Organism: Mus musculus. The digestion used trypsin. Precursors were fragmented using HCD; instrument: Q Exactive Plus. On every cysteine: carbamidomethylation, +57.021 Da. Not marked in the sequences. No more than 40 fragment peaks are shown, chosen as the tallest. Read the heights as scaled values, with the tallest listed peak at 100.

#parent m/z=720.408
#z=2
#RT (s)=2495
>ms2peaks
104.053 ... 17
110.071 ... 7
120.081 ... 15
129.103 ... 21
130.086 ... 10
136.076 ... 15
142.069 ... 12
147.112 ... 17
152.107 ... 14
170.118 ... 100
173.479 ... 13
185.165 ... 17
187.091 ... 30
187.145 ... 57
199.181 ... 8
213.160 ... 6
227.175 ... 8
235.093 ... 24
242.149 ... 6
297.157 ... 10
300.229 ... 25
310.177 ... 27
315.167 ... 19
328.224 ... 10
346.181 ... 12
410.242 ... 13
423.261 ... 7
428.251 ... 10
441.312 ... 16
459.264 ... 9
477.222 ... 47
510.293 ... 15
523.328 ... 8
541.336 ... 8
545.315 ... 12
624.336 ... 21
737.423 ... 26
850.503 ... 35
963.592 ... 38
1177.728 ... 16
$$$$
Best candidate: MMK(+86.04)LIINSLYK - 90%
Elemental formula: C66H114N14O17S2
Backbone bonds with an ion: 9 of 10
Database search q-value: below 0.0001
Organism: Mus musculus
Observed mass: 1438.801 Da
Order taken from the database: none
Peak labels: y1 (147.11), y2 (310.18), y3 (423.26), y4 (510.29), y5 (624.34), y6 (737.42), y7 (850.50), y8 (963.59), y9 (1177.73), b3 (477.22), y1-H2O (129.10), y1-NH3 (130.09), a2 (235.09), internal LI-CO (199.18), internal LI (227.18), internal INS-H2O (297.16), internal K(+86.04)L-CO (300.23), internal INS (315.17), internal K(+86.04)L (328.22), internal MK(+86.04) (346.18), internal IINS (428.25), internal MK(+86.04)L (459.26), M immonium (104.05), Y immonium (136.08)